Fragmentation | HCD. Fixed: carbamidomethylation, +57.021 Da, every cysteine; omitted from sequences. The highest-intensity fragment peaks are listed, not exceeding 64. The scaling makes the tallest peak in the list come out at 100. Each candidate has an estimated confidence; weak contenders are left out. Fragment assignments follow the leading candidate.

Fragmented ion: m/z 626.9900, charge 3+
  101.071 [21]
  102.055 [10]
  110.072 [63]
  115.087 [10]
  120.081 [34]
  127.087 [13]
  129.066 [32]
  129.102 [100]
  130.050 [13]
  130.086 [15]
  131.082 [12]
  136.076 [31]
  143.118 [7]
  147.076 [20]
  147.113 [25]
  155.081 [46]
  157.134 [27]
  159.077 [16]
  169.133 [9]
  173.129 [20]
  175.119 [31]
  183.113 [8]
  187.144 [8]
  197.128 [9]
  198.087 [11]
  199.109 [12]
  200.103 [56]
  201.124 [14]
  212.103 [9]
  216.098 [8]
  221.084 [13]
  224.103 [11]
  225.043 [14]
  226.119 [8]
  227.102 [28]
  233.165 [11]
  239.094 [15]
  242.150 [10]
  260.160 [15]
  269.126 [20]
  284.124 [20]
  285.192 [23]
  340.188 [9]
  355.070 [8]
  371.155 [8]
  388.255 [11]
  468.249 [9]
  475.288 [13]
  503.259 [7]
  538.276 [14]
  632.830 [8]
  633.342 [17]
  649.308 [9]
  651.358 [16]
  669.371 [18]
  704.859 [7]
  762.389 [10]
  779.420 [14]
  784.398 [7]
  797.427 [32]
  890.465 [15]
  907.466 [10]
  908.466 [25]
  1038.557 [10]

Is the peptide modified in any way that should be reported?
The answer is no.

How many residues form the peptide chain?
Number of residues: 20.

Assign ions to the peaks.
{"101.071": "a2", "102.055": "imm(E)", "110.072": "imm(H)", "129.066": "b2", "130.050": "y1-17", "147.076": "y1", "198.087": "int(ASG-18)", "200.103": "b3", "216.098": "int(ASG)", "242.150": "y2-18", "260.160": "y2", "284.124": "int(GPE)", "340.188": "int(PEL)", "371.155": "int(SGPE)", "388.255": "y3", "475.288": "y4", "632.830": "y12^2+", "651.358": "y6-18", "669.371": "y6", "704.859": "y14^2+", "779.420": "y8-18", "797.427": "y8", "907.466": "y9-18", "908.466": "y9-17", "1038.557": "y10"}

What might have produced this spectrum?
{"AGAISASGPELQGAGHSKLQ": "highly likely"}

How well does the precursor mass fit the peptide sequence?
Expected m/z 626.9938; deviation -6.0 ppm.

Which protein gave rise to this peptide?
Neuroblast differentiation-associated protein AHNAK (AHNAK, Q09666), residues 226 to 245.

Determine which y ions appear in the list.
y1, y2, y3, y4, y6, y8, y10, y12 and y14.